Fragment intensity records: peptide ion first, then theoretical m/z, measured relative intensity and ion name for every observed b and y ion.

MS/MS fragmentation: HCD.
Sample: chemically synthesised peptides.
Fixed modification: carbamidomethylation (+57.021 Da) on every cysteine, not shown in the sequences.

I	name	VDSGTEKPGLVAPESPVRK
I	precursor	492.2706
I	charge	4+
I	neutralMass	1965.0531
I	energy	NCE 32
mass	rel. int.	ion
147.1128	0.010	y1
215.1026	0.320	b2
250.1712	0.070	y4^2
293.6872	0.090	y5^2
302.1347	0.020	b3
402.2823	0.020	y3
406.7349	1.000	y7^2
417.2469	0.020	y12^3
442.2534	0.200	y8^2
491.7876	0.020	y9^2
492.7535	0.040	b10^2
499.3351	0.260	y4
536.6420	0.010	y15^3
555.6492	0.020	y16^3
584.6599	0.030	y17^3
586.3671	0.390	y5
623.0022	0.030	y18^3
625.3668	0.080	y12^2
689.4142	0.030	y13^2
715.4097	0.200	y6
753.9355	0.020	y14^2
804.4594	0.020	y15^2
812.4625	0.890	y7
832.9702	0.040	y16^2
883.4996	0.180	y8
982.5680	0.030	y9
984.4996	0.080	b10
1249.7263	0.020	y12

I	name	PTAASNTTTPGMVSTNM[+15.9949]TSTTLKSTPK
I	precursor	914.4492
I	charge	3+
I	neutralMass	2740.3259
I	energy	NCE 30
mass	rel. int.	ion
147.1128	0.040	y1
199.1077	0.210	b2
244.1656	0.440	y2
270.1448	0.300	b3
341.1819	0.300	b4
345.2133	0.120	y3
428.2140	0.070	b5
432.2453	0.120	y4
560.3402	0.120	y5
643.3046	0.060	b7
662.8425	0.050	y12^2
673.4243	0.050	y6
713.3663	0.160	y13^2
744.3522	0.140	b8
756.8823	0.210	y14^2
774.4720	0.050	y7
806.4166	0.100	y15^2
845.4000	0.300	b9
875.5197	0.070	y8
900.4475	0.060	y17^2
948.9739	1.000	y18^2
962.5517	0.250	y9
999.4742	0.530	b11
1050.0216	0.070	y20^2
1063.5994	0.250	y10
1100.5454	0.130	y21^2
1130.5146	0.190	b12
1201.0829	0.160	y23^2
1210.6348	0.110	y11
1236.6014	0.060	y24^2
1324.6777	0.100	y12
1425.7253	0.050	y13
1512.7574	0.220	y14

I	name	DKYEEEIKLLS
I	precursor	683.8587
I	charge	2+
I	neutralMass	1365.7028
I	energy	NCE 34
mass	rel. int.	ion
106.0499	0.072	y1
219.1339	0.565	y2
244.1292	1.000	b2
332.2180	0.058	y3
407.1925	0.609	b3
460.3130	0.478	y4
536.2351	0.232	b4
573.3970	0.145	y5
574.7953	0.536	b9^2
626.3452	0.087	y10^2
631.3373	0.232	b10^2
665.2777	0.174	b5
702.4396	0.058	y6
794.3203	0.261	b6
831.4822	0.087	y7
907.4044	0.493	b7
960.5248	0.116	y8
1035.4993	0.217	b8
1123.5881	0.130	y9
1148.5834	0.174	b9

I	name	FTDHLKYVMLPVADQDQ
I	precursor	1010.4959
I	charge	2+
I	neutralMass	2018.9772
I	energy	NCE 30
mass	rel. int.	ion
147.0764	0.294	y1
262.1034	0.392	y2
390.1619	0.157	y3
501.2092	0.255	b4
505.1889	0.157	y4
568.2839	0.059	b9^2
576.2260	0.216	y5
614.2933	0.471	b5
624.8259	0.039	b10^2
673.3523	0.118	b11^2
722.8865	0.059	b12^2
742.3882	0.137	b6
758.4050	0.059	b13^2
772.3472	0.980	y7
815.9185	0.059	b14^2
828.9243	0.078	y14^2
885.4312	0.157	y8
886.4378	0.137	y15^2
905.4516	0.177	b7
937.4613	0.059	b16^2
1004.5200	0.314	b8
1135.5604	0.314	b9
1248.6445	1.000	b10
1444.7657	0.098	b12
1515.8029	0.078	b13
1630.8298	0.039	b14

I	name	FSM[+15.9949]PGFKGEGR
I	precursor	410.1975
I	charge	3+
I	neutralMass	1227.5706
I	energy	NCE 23
mass	rel. int.	ion
232.1404	0.040	y2
235.1077	0.080	b2
273.6534	0.020	y5^2
347.1876	0.010	y6^2
361.1830	0.020	y3
375.6983	0.030	y7^2
382.1431	0.030	b3
418.2045	0.100	y4
424.2247	0.670	y8^2
497.7424	0.410	y9^2
541.2584	1.000	y10^2
693.3679	0.010	y6
750.3893	0.020	y7
847.4421	0.090	y8

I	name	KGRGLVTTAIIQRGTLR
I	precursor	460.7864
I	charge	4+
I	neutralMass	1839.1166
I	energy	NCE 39
mass	rel. int.	ion
175.1190	0.780	y1
186.1237	0.010	b2
256.6688	0.080	b5^2
288.2030	0.120	y2
306.2030	0.080	b6^2
356.7269	0.040	b7^2
365.7196	0.100	y6^2
389.2507	0.040	y3
399.2463	0.060	b4
422.2616	0.460	y7^2
442.7693	0.030	b9^2
446.2722	0.160	y4
478.8036	0.480	y8^2
512.3303	0.150	b5
514.3222	1.000	y9^2
564.8460	0.860	y10^2
571.3478	0.270	y16^3
611.3987	0.110	b6
615.3699	0.700	y11^2
664.9041	0.060	y12^2
712.4464	0.030	b7

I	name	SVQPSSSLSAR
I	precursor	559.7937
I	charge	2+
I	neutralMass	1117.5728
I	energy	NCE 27
mass	rel. int.	ion
187.1077	0.170	b2
246.1561	0.010	y2
315.1663	0.170	b3
333.1881	0.050	y3
354.1878	0.020	y7^2
402.7141	0.090	y8^2
446.2722	0.040	y4
466.7434	0.060	y9^2
533.3042	0.050	y5
620.3362	0.030	y6
707.3682	0.050	y7
786.3992	0.010	b8
804.4210	1.000	y8
932.4796	0.090	y9